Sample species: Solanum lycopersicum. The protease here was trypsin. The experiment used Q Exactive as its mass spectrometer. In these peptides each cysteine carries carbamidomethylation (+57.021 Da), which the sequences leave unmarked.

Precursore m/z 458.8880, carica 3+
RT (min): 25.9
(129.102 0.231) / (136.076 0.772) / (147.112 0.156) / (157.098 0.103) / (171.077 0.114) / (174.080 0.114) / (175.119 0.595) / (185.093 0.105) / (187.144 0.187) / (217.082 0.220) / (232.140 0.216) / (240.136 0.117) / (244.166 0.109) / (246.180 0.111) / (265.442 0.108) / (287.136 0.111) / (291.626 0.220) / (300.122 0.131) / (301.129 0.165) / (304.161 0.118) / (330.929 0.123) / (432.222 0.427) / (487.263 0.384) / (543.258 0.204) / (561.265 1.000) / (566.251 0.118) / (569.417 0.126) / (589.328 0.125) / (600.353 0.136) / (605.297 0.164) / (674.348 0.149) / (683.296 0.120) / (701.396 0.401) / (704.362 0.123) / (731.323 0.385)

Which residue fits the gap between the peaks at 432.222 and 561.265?
Difference 129.043, in line with glutamate (E) (residue mass 129.043).

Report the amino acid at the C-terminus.
Arginine (R).

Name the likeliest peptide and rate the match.
QKAEDEIEQER
Chance of being right: 99%
Other contenders: nothing close

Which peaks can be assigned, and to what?
175.119 = y1, 304.161 = y2, 432.222 = y3, 561.265 = y4, 674.348 = y5, 287.136 = y2-NH3, 543.258 = y4-H2O, 240.136 = b2-NH3, 683.296 = b6-H2O

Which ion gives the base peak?
The ion observed at m/z 561.265 is y4. It represents the last 4 residues (EQER), charge 1+.

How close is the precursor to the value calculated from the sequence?
Theoretical m/z 458.8880; mass error -0.1 ppm.

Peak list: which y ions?
y1, y2, y3, y4 and y5.

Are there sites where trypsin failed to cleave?
The peptide has 1, after K2.